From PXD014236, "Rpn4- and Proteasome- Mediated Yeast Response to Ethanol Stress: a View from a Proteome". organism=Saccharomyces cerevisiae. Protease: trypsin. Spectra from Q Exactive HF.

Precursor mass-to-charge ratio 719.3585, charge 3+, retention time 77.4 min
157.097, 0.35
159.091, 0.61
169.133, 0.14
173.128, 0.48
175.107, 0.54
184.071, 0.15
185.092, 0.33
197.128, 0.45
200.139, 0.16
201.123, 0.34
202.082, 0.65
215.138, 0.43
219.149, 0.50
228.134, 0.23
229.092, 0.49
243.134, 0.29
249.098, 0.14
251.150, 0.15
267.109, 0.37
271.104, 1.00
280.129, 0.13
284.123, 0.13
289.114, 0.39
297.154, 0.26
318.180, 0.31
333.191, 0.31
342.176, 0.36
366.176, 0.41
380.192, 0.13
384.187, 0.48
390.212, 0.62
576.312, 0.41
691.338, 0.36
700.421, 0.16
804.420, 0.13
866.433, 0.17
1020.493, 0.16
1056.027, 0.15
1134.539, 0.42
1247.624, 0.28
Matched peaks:
y2 333.191
y3 390.212
y5 576.312
y6 691.338
y7 804.420
y9 1020.493
y10 1134.539
y11 1247.624
b2-H2O 185.092
a2 175.107
NNL internal 342.176
VEH internal 366.176
EHL internal 380.192
Imm-W 159.091
Possible peptides:
1) TTNNLVEHLNSEIDSVGWK, probable
Mass error: -0.4 ppm
Share of listed intensity explained: 37%
Bond coverage: 8 of 18
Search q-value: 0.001
Residues the ladder does not order: T1-H8, S11-E12, S15-V16, W18-K19